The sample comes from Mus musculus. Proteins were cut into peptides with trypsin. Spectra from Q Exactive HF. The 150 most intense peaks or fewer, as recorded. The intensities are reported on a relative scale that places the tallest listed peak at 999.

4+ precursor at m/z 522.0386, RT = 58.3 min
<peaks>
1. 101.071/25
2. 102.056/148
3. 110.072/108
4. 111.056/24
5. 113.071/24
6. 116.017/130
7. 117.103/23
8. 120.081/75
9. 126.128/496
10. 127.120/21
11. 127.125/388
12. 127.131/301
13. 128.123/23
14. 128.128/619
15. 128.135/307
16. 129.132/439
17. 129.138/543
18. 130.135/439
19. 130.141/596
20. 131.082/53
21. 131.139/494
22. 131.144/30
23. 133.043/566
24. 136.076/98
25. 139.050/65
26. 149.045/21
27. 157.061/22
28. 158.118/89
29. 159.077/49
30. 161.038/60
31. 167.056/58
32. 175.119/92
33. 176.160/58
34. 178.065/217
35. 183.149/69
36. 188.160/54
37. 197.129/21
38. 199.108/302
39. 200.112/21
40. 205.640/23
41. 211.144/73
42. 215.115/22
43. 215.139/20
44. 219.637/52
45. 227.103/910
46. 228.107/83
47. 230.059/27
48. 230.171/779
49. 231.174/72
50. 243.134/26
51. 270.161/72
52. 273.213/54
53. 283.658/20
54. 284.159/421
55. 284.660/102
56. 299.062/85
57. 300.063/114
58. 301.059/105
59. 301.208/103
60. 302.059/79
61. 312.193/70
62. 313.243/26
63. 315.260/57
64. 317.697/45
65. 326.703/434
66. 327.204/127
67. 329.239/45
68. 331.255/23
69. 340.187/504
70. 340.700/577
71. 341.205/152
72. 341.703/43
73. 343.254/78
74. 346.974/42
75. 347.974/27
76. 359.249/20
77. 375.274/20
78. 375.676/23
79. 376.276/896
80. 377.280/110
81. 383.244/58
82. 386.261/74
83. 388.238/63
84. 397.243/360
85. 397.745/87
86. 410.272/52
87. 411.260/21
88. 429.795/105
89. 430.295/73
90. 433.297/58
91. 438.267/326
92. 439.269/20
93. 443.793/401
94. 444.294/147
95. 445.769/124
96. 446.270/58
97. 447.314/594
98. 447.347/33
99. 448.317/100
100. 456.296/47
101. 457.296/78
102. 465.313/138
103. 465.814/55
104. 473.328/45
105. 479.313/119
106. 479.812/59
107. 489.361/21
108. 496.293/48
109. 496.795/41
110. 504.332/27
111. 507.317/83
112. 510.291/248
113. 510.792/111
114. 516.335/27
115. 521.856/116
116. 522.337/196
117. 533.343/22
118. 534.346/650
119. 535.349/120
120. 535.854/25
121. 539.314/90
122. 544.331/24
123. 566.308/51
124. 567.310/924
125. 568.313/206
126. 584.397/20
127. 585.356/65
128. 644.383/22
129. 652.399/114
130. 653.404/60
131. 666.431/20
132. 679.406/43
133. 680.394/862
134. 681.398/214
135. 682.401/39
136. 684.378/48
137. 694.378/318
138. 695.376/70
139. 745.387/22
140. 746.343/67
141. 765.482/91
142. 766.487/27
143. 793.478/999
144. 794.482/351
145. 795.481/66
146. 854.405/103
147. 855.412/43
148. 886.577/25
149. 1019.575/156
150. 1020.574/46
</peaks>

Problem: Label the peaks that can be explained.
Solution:
102.056: imm. E
110.072: imm. H
126.128: reporter
127.120: reporter
127.125: reporter
127.131: reporter
128.123: reporter
128.128: reporter
128.135: reporter
129.132: reporter
129.138: reporter
130.135: reporter
130.141: reporter
131.082: internal SA-CO
131.139: reporter
131.144: reporter
133.043: imm. C(cam)
159.077: internal SA
183.149: internal LP-CO
199.108: internal PE-CO
200.112: internal PE-CO 13C
211.144: internal LP
215.139: internal EI-CO
219.637: b2++
227.103: internal PE
228.107: internal PE 13C
230.171: intact tag
231.174: intact tag 13C
243.134: internal EI
273.213: a1
284.159: b3++
284.660: b3++ 13C
301.208: b1
340.187: internal LPE
340.700: b4++
341.205: b4++ 13C
359.249: y1-NH3
376.276: y1
377.280: y1 13C
388.238: b5-H2O++
397.243: b5++
397.745: b5++ 13C
410.272: a2
438.267: b2
439.269: b2 13C
445.769: b6++
446.270: b6++ 13C
447.314: y2
448.317: y2 13C
510.291: b7++
510.792: b7++ 13C
516.335: y3-H2O
534.346: y3
535.349: y3 13C
539.314: a3
567.310: b3
568.313: b3 13C
652.399: a4
653.404: a4 13C
680.394: b4
681.398: b4 13C
682.401: b4 13C2
694.378: y4
695.376: y4 13C
765.482: a5
766.487: a5 13C
793.478: b5
794.482: b5 13C
795.481: b5 13C2
854.405: y5
855.412: y5 13C
1019.575: b7
1020.574: b7 13C

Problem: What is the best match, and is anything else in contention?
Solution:
- [TMT6plex]-AHEILPELVC[Carbamidomethyl]C[Carbamidomethyl]SAK[TMT6plex]: near certain

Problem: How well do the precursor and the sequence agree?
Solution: Since the calculated m/z is 522.0364, the error works out to +4.3 ppm.